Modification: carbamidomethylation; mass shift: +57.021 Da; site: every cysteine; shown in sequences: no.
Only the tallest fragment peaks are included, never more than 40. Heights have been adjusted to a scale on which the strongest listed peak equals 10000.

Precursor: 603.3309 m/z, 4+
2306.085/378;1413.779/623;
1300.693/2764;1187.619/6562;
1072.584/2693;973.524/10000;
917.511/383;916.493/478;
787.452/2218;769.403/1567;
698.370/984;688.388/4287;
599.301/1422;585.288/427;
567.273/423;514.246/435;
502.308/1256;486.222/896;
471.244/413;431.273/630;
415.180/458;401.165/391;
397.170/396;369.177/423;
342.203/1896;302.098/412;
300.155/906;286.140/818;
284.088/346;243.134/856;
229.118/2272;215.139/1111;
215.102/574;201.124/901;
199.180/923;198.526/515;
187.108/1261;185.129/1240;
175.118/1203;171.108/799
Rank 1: ALEGDLVAVELLDVGEVWAQKR, probability 0.99
Mods: none | Chemical formula: C108H176N28O34 | Theoretical neutral mass: 2409.2904 Da | Bonds covered: 16 of 21 | Protein match: RNB domain-containing protein (SMACR_07544, A0A8S8ZWR5) | Protein's organism: Sordaria macrospora | Observed mass: 2409.294 Da | Stretches of unproven order: A1-L2, E3-D5, V9-E10, Q20-K21
Fragment annotation:
  175.118 y1
  431.273 y3
  502.308 y4
  688.388 y5
  787.452 y6
  916.493 y7
  973.524 y8
  1072.584 y9
  1187.619 y10
  1300.693 y11
  1413.779 y12
  185.129 b2
  486.222 b5
  599.301 b6
  698.370 b7
  769.403 b8
  187.108 int. DV-CO
  201.124 int. DL-CO
  215.102 int. DV
  215.139 int. LE-CO
  229.118 int. DL
  243.134 int. LE
  284.088 int. EGD-H2O
  286.140 int. GDL
  300.155 int. LEG
  302.098 int. EGD
  342.203 int. VEL
  401.165 int. DVGE
  415.180 int. LEGD
  471.244 int. ELLD

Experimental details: Biological source: Sordaria macrospora. Recorded for this sample: strain: R19027 (wild type); genotype: wild type; genome: PRJNA391581; material: mycelium; time: 7 days; medium: BMM liquid medium; method: trypsin digestion, pH 8. Digestion was done with trypsin.